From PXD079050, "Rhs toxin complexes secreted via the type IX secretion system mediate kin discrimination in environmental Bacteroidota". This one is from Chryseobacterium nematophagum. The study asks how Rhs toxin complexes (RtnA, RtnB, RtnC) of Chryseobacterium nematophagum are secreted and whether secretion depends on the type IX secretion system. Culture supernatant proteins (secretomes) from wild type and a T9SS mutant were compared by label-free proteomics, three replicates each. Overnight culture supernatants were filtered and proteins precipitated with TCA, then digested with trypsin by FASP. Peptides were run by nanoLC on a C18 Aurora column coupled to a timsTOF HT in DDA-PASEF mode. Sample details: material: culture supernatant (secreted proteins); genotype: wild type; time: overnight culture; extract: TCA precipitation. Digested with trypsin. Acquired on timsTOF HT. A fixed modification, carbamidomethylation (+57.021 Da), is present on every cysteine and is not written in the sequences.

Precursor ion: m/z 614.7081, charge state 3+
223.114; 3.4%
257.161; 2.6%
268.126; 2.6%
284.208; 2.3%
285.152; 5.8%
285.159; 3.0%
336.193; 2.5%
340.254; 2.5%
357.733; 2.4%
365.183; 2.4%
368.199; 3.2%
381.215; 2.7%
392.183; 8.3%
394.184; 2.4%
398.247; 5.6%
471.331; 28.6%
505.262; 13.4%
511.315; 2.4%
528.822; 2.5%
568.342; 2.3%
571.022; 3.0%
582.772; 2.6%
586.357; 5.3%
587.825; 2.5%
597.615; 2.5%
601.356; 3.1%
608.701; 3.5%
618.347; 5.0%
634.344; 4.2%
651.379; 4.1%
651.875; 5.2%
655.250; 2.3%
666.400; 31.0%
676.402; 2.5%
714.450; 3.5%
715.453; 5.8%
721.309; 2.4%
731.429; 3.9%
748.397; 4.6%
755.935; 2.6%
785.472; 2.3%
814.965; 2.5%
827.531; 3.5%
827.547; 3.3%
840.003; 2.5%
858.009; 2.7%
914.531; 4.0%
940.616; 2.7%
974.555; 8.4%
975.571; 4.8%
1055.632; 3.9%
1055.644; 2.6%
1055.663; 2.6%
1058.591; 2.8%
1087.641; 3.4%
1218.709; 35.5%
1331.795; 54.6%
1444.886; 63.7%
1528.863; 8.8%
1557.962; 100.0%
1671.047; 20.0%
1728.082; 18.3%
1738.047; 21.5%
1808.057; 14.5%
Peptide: NGLLIIYDLIKDPVKK (near certain, 99%)
Molecular formula: C87H148N20O23
Matched intensity: 70%
Stretches of unproven order: P13-K16
Peak identities:
- y4, 471.331
- y5, 586.357
- y6, 714.450
- y6++, 357.733
- y7, 827.531
- y8, 940.616
- y9, 1055.644
- y10, 1218.709
- y11, 1331.795
- y11++, 666.400
- y12, 1444.886
- y13, 1557.962
- y14, 1671.047
- y15, 1728.082
- b3, 285.159
- b4, 398.247
- b5, 511.315
- y5-H2O, 568.342
- y10-NH3++, 601.356
- b3-NH3, 268.126
- b4-NH3, 381.215
- b15-NH3++, 840.003
- a3, 257.161
- prec-H2O+++, 608.701
- internal IYD, 392.183